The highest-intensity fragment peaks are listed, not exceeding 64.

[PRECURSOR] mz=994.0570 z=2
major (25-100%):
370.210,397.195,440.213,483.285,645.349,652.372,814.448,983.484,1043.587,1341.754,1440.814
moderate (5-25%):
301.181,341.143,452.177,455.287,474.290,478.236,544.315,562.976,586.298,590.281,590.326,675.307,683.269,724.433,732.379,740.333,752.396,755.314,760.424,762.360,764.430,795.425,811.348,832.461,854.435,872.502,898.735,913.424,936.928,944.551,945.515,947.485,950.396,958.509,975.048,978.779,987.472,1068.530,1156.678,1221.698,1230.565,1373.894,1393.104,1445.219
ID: (+26)-LMVFQSVLPSVGIGALSSR
Estimated confidence: toss-up, 40%
Precursor neutral mass: 1986.099 Da
Fragment annotation: 370.210 -> b3+; 590.326 -> y6+; 645.349 -> b5+; 732.379 -> b6+; 760.424 -> y8+; 1043.587 -> y11+; 1156.678 -> y12+

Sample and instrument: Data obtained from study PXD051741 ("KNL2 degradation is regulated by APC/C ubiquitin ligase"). This one is from Arabidopsis thaliana. Sample conditions: extract: IgG bead affinity purification, in-gel tryptic digest. The protease used was trypsin. Tandem mass spectra were obtained on maXis.